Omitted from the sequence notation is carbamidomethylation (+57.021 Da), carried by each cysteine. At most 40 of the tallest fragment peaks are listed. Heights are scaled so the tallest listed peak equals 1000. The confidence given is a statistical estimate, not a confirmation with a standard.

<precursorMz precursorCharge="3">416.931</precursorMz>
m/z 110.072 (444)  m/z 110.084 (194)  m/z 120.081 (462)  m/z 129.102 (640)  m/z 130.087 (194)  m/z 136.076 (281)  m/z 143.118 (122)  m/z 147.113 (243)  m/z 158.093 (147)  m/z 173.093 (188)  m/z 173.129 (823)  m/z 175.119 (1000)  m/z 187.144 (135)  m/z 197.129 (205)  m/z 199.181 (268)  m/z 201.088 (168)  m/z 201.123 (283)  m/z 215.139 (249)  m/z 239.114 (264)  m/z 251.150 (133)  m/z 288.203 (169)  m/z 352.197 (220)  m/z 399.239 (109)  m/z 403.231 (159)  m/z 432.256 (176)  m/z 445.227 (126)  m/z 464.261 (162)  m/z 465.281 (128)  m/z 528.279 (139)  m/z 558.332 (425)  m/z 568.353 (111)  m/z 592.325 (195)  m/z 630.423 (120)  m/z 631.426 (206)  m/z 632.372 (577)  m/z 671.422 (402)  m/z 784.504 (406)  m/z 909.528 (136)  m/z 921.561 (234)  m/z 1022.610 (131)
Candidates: {"ILTHLISARPK": 0.99}
Modifications: none
Molecular formula: C57H101N17O14
Theoretical neutral mass: 1247.7714 Da
Protein match: Vacuolar proton pump subunit H (BRADI_1g25215v3, A0A0Q3GY51)
Order taken from the database: S7-P10
Annotation: immonium H at 110.072, y1-H2O at 129.102, y1-NH3 at 130.087, y1 at 147.113, a2 at 199.181, internal-LTH at 352.197, b4 at 465.281, y5 at 558.332, y10++ at 568.353, y6 at 671.422, y7 at 784.504, y8 at 921.561, y9 at 1022.610

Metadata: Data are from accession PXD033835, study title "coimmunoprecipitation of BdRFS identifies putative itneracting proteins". This sample is of Brachypodium distachyon origin. Conditions of this sample: material: leaf; health: healthy; extract: co-immunoprecipitation eluate, in-gel trypsin digest. Digestion: trypsin. Data were collected on Q Exactive HF. The software merged each recognised isotope cluster into one peak at charge 1.